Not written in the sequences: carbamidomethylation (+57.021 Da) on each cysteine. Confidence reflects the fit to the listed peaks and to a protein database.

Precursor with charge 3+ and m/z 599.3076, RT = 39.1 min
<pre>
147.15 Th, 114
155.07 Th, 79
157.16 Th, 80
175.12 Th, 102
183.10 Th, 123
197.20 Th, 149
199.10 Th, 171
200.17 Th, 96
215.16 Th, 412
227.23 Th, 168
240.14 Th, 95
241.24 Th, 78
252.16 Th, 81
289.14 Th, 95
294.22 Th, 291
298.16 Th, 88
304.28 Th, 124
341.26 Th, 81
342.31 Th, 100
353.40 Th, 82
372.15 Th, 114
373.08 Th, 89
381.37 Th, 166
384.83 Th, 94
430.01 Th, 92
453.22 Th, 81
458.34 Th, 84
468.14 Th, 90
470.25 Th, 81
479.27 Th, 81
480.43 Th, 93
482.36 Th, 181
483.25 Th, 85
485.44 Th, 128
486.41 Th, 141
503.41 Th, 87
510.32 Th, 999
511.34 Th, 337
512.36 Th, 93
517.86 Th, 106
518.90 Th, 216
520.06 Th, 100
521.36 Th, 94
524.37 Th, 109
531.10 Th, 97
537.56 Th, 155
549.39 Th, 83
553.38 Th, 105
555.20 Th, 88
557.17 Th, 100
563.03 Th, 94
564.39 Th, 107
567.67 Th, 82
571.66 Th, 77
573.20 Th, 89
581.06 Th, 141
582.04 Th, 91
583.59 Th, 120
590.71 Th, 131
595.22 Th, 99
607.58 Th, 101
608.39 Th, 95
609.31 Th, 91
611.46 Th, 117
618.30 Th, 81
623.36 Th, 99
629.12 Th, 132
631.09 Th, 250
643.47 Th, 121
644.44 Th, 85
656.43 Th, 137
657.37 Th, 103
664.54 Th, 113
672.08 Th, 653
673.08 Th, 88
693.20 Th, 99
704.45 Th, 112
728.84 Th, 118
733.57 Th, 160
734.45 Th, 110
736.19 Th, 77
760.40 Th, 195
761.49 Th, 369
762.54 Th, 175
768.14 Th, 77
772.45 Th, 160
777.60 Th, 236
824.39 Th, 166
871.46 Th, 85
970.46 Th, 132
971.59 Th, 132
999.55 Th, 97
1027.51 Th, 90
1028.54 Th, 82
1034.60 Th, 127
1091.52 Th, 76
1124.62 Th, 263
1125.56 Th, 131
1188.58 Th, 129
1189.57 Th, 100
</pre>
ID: ELPEAEKKVYEADFK
Assignment confidence: 90%
Elemental formula: C82H126N18O27 | Precursor mass error: -1.7 ppm | Intensity explained: 14% | Cleavages seen: 10 of 14 | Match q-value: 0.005 | Order taken from the database: E1-L2, Y10-D13
Fragment annotation:
147.15  y1
215.16  a2
294.22  y2
564.39  y9^2
629.12  y10^2
664.54  y11^2
728.84  y12^2
772.45  y6
777.60  y13^2
871.46  y7
999.55  y8

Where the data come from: Source species: Mus musculus. The study asks how the C-terminal domain of the transcriptional coactivator PGC-1α binds RNA and assembles protein complexes in muscle cells. Recombinant His-tagged PGC-1α CTD was used to pull down interacting proteins from C2C12 myotube nuclear extracts, with or without RNase treatment, against no-bait controls; TMT proteomics was also performed. Enzymatic digestion was performed using trypsin. MS2 resolution: low (0.5 m/z tolerance).